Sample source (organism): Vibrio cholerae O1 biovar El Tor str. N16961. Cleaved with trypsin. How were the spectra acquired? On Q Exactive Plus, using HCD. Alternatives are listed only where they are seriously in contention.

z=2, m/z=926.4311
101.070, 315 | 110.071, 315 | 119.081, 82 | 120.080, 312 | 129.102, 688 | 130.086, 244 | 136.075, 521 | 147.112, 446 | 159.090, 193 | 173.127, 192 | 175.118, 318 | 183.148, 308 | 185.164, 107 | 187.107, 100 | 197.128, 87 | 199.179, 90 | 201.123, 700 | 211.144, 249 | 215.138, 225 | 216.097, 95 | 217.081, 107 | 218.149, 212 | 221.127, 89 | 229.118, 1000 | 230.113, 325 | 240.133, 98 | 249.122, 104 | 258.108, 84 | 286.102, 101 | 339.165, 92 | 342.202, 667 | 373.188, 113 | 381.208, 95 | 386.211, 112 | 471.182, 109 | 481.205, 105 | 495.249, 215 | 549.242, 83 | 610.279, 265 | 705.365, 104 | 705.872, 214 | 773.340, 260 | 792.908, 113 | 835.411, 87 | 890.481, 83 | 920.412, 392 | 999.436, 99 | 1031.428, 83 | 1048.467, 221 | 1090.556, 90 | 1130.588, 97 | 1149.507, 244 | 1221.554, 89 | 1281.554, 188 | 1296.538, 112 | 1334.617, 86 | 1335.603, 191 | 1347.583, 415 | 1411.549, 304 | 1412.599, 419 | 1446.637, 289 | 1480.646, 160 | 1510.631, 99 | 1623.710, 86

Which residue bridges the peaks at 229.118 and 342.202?
Peak-to-peak difference 113.084; matches leucine or isoleucine (L/I), residue mass 113.084.

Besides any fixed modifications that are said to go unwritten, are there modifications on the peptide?
Yes - oxidation on M6.

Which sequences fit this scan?
DLIVDM[+15.9949]TQFYDNYAK (near certain, 99%)

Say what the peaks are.
101.07 is imm Q; 120.08 is imm F; 129.10 is y1-H2O; 130.09 is y1-NH3; 136.08 is imm Y; 147.11 is y1; 201.12 is a2; 218.15 is y2; 229.12 is b2; 230.11 is TQ internal; 342.20 is b3; 381.21 is y3; 495.25 is y4; 610.28 is y5; 773.34 is y6; 920.41 is y7; 1031.43 is y8-NH3; 1048.47 is y8; 1149.51 is y9; 1296.54 is y10; 1411.55 is y11; 1446.64 is y12-CH4SO; 1510.63 is y12; 1623.71 is y13

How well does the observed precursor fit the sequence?
Theoretical m/z 926.4271; mass error +4.3 ppm.

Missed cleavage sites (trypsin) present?
Missed cleavages: none.